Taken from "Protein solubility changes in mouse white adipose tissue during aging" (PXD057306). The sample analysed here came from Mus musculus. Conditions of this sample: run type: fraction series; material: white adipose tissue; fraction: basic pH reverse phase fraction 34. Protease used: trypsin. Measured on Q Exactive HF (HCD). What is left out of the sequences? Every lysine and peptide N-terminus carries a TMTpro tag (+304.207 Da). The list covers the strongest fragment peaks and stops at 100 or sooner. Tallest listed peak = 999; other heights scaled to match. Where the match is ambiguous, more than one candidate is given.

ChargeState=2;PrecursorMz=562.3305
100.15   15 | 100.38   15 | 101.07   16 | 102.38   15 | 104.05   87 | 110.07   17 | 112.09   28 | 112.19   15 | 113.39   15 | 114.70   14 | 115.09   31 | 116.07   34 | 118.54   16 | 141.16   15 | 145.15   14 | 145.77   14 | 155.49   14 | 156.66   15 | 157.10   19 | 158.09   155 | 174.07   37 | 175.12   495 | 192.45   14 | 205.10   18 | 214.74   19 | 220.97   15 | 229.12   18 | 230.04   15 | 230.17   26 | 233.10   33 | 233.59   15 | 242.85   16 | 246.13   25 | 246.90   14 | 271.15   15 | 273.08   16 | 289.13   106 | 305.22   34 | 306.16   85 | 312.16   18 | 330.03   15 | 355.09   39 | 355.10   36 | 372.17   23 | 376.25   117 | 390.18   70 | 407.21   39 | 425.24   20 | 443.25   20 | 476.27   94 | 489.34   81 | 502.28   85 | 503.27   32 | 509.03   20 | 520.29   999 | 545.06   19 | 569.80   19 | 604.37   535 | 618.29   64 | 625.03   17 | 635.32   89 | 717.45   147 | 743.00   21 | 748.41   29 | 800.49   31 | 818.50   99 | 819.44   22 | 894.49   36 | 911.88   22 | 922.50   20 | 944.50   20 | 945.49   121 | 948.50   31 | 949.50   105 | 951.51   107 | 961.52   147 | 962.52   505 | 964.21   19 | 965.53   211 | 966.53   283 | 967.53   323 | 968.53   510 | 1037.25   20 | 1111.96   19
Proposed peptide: ALDLTMR
Posterior probability: 99%
Explained intensity: 51% | Backbone bonds with an ion: 6 of 6 | Protein: Cytochrome b-c1 complex subunit 7 (Uqcrb, Q9D855) | Location: 66-72 | Species: Mus musculus | Stretches of unproven order: none
Matched peaks: 104.05 is imm. M; 112.09 is imm. R-17; 158.09 is y(1)-17; 175.12 is y(1); 205.10 is internal-TM-28; 229.12 is internal-LD; 233.10 is internal-TM; 289.13 is y(2)-17; 305.22 is intact tag; 306.16 is y(2); 376.25 is b(1); 390.18 is y(3)-17; 407.21 is y(3); 443.25 is internal-LDLT; 489.34 is b(2); 502.28 is y(4)-18; 503.27 is y(4)-17; 520.29 is y(4); 604.37 is b(3); 618.29 is y(5)-17; 635.32 is y(5); 717.45 is b(4); 748.41 is y(6); 800.49 is b(5)-18; 818.50 is b(5)